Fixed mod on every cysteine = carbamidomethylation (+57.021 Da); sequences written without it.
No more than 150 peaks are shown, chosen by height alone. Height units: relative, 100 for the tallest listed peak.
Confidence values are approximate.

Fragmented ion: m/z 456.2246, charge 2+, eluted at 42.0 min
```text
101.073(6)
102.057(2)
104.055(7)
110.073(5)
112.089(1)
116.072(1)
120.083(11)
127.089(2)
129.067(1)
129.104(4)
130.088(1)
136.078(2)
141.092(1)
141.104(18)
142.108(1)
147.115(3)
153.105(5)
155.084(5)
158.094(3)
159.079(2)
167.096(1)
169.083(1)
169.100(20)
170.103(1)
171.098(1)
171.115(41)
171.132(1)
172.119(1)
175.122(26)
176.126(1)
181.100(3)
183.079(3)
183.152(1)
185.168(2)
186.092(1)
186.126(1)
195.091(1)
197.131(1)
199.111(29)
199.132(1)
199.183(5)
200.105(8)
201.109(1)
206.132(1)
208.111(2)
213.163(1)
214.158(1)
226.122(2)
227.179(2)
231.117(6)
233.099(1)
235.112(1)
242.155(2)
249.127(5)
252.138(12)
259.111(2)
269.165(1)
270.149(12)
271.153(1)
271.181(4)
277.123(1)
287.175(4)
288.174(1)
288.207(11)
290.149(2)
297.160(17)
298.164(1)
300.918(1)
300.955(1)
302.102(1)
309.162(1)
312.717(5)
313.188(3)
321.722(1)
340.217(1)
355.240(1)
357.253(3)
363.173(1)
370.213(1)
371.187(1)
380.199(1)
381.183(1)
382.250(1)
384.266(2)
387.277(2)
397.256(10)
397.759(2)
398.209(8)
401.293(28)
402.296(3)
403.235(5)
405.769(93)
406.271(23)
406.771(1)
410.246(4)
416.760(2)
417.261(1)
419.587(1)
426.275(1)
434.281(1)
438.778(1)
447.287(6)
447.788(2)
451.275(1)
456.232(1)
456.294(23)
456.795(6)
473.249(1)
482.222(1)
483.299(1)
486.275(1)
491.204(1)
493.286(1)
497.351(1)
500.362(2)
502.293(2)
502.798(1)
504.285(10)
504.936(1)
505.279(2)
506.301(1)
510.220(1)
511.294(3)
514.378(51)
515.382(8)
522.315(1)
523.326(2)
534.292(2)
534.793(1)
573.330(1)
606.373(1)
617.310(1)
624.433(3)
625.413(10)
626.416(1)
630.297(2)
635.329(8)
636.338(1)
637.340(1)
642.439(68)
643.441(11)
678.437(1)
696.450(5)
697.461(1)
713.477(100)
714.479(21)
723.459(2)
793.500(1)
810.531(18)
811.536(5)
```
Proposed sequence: EFMTLDR 0.90
Formula: C39H62N10O13S; Calculated mass: 910.4219 Da; Mass error: +14.0 ppm; Bond coverage: 5 of 6; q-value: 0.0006; Species: Carnobacterium divergens; Observed mass: 910.435 Da; Order taken from the database: E1-F2
Ions assigned: y1 175.12; y2 290.15; y3 403.24; y4 504.29; y5 635.33; b2 277.12; y1-NH3 158.09; y4-H2O 486.28; y5-H2O 617.31; y5-H2O++ 309.16; b2-H2O 259.11; b4-H2O 491.20; a1 102.06; a2 249.13; M immonium 104.06; R-NH3 immonium 112.09; F immonium 120.08; y1 13C 176.13; y5 13C 636.34
Looks chimeric with: TPAQIILR (2+), giving b2 199.11; b3 270.15; y2 288.21; b4 398.21; y3 401.29; b5 511.29; y4 514.38; y5 642.44; y6 713.48; y7 810.53

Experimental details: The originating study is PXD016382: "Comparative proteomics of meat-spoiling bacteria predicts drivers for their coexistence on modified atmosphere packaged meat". Enzymatic digestion was performed using trypsin. Fragmentation was carried out by HCD, with Q Exactive HF-X as the instrument.